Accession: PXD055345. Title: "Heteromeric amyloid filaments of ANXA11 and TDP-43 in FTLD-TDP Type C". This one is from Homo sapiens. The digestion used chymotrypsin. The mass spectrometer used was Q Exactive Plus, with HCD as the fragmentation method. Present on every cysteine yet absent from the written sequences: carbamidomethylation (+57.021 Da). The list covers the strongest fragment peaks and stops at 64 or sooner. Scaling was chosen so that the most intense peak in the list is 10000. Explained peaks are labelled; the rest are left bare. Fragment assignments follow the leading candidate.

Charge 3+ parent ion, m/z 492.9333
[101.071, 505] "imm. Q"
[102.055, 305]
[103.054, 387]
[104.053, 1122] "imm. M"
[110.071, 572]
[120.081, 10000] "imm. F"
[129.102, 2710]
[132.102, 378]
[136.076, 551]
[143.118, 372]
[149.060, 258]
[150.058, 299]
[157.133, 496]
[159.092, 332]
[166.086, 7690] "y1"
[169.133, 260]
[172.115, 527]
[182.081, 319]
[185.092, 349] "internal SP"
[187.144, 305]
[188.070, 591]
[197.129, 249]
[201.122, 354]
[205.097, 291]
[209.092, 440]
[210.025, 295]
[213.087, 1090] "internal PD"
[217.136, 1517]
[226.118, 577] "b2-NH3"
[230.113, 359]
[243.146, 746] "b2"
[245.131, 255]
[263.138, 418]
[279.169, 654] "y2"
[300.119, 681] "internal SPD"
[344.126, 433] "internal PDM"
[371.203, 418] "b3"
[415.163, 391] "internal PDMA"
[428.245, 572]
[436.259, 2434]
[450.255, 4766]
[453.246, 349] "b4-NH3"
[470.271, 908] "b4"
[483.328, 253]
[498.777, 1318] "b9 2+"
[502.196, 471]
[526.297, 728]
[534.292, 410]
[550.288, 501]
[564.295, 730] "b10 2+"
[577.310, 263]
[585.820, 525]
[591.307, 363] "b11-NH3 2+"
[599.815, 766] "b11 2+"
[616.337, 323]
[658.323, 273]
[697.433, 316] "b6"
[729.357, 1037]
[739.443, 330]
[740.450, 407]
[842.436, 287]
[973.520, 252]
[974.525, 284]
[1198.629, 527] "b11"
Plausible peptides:
- NKQVKVSPDMAIF [98%]
Modifications: none
Formula: C66H109N17O19S
Monoisotopic mass: 1475.7806 Da
Bond coverage: 8 of 12
Protein match: Cytoplasmic dynein 1 heavy chain 1 (DYNC1H1, Q14204)
Taxon: Homo sapiens
Observed mass: 1475.778 Da
Order not fixed by the main ion series: N1-K2, K5-V6, S7-D9